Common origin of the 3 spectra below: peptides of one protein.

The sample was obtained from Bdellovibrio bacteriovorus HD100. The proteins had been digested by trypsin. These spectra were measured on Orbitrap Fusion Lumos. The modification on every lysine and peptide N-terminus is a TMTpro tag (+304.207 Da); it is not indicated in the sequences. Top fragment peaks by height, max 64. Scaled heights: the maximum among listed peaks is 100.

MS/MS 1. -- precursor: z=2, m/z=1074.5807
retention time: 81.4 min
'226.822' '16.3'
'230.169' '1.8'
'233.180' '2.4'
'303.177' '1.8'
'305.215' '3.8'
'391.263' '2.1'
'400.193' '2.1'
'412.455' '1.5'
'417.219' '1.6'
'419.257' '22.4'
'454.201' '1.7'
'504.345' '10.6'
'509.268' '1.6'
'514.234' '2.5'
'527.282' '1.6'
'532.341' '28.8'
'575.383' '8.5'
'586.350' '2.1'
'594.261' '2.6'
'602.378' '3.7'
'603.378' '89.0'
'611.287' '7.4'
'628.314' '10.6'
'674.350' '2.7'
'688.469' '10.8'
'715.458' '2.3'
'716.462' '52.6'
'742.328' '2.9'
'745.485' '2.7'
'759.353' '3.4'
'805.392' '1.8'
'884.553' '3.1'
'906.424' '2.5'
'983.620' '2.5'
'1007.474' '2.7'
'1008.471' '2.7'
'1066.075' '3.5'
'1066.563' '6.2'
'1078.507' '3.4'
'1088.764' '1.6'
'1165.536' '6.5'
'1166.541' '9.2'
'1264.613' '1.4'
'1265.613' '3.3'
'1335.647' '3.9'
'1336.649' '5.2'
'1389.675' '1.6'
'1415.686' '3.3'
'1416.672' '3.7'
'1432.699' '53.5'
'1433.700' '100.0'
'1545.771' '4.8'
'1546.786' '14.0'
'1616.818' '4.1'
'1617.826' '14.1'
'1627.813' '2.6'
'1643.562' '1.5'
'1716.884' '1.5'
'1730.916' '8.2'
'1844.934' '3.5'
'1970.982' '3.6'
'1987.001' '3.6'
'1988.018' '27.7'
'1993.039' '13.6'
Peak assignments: 303.177: y2 +QR | 417.219: y3 +N | 628.314: y5 +PN | 759.353: y6 +M | 906.424: y7 +F | 1007.474: y8 +T | 1078.507: y9 +A | 1165.536: y10 +S | 1264.613: y11 +V | 1335.647: y12 +A | 1432.699: y13 +P | 1545.771: y14 +I | 1616.818: y15 +A | 419.257: b1 +N | 532.341: b2 +L | 603.378: b3 +A | 716.462: b4 +I | 884.553: b6 +PA | 983.620: b7 +V | 400.193: y3-NH3 | 514.234: y4-NH3 | 611.287: y5-NH3 | 742.328: y6-NH3 | 586.350: b3-NH3 | 391.263: a1 | 504.345: a2 | 575.383: a3 | 688.469: a4 | 1066.075: parent-NH3^2 | 454.201: int. PNNQ | 527.282: int. PAVSAT | 305.215: tag ion | 1008.471: y8 13C | 1166.541: y10 13C | 1336.649: y12 13C
Rank 1: NLAIPAVSATFMPNNQR
How sure: confident, 99%

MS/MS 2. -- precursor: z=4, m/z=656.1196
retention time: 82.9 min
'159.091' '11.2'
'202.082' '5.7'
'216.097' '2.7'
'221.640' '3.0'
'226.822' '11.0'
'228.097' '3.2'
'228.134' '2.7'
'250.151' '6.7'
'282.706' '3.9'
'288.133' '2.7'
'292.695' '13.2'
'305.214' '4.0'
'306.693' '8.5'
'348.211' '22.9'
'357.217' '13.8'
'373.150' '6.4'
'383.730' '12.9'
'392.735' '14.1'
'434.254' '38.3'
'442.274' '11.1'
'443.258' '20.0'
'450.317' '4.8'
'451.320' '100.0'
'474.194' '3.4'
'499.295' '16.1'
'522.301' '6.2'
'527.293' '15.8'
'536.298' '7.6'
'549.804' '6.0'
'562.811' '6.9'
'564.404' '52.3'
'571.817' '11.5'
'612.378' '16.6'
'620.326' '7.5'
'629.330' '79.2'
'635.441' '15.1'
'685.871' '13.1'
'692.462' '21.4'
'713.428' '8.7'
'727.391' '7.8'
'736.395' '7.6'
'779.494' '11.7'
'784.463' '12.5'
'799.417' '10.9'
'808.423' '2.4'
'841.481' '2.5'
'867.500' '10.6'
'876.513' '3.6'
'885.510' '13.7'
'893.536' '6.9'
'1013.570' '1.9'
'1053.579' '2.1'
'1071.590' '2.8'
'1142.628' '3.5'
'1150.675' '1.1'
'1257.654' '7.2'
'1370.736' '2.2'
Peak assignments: 451.320: y1 +K | 564.404: y2 +I | 282.706: y2^2 | 635.441: y3 +A | 692.462: y4 +G | 779.494: y5 +S | 893.536: y6 +N | 1150.675: y9 +SGL | 442.274: b1 +H | 221.640: b1^2 | 499.295: b2 +G | 250.151: b2^2 | 612.378: b3 +I | 306.693: b3^2 | 713.428: b4 +T | 357.217: b4^2 | 784.463: b5 +A | 392.735: b5^2 | 885.510: b6 +T | 443.258: b6^2 | 1071.590: b7 +W | 536.298: b7^2 | 1142.628: b8 +A | 571.817: b8^2 | 1257.654: b9 +D | 629.330: b9^2 | 1370.736: b10 +L | 685.871: b10^2 | 736.395: b11^2 +T | 808.423: b13^2 +SG | 876.513: y6-NH3 | 348.211: b4-H2O^2 | 383.730: b5-H2O^2 | 867.500: b6-H2O | 434.254: b6-H2O^2 | 1053.579: b7-H2O | 527.293: b7-H2O^2 | 562.811: b8-H2O^2 | 620.326: b9-H2O^2 | 727.391: b11-H2O^2 | 799.417: b13-H2O^2 | 202.082: int. NS | 216.097: int. SGA | 228.134: int. LN | 288.133: int. TW | 373.150: int. WAD | 474.194: int. TWAD | 159.091: W immonium | 305.214: tag ion
Rank 1: HGITATWADLTSGLNSGAIK
How sure: confident, 99%

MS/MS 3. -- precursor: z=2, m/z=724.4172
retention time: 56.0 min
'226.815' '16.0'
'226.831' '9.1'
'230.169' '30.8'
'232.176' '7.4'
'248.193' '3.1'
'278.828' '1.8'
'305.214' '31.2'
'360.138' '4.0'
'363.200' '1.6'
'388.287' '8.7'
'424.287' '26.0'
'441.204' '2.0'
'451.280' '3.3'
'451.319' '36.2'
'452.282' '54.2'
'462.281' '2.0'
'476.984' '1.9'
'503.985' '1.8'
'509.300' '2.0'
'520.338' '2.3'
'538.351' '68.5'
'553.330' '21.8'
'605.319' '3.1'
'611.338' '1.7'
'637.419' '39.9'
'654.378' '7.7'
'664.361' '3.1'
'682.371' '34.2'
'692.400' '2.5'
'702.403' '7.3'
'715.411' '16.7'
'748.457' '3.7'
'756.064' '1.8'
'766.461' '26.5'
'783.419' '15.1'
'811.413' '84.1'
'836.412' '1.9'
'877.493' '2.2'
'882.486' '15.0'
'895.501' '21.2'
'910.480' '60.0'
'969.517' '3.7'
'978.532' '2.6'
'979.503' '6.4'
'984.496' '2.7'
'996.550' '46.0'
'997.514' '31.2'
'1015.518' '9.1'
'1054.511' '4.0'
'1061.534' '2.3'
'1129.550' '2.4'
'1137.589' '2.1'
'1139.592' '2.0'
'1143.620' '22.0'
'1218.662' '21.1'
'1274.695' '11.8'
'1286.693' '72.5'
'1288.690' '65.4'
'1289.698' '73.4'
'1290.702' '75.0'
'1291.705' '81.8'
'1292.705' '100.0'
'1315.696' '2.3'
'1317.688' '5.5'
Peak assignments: 451.319: y1 +K | 538.351: y2 +S | 637.419: y3 +V | 766.461: y4 +E | 895.501: y5 +E | 996.550: y6 +T | 452.282: b1 +F | 553.330: b2 +T | 682.371: b3 +E | 811.413: b4 +E | 910.480: b5 +V | 997.514: b6 +S | 520.338: y2-H2O | 748.457: y4-H2O | 877.493: y5-H2O | 978.532: y6-H2O | 664.361: b3-H2O | 979.503: b6-H2O | 424.287: a1 | 654.378: a3 | 783.419: a4 | 882.486: a5 | 969.517: a6 | 715.411: parent-H2O^2 | 360.138: int. TEE | 305.214: tag ion
Rank 1: FTEEVSK
How sure: confident, 99%

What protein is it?
NADH dehydrogenase I chain G (nuoG, Q6MIR8).

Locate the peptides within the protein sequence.
FTEEVSK (134-140), HGITATWADLTSGLNSGAIK (352-371), NLAIPAVSATFMPNNQR (467-483).

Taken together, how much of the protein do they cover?
44 out of 504 residues (9%).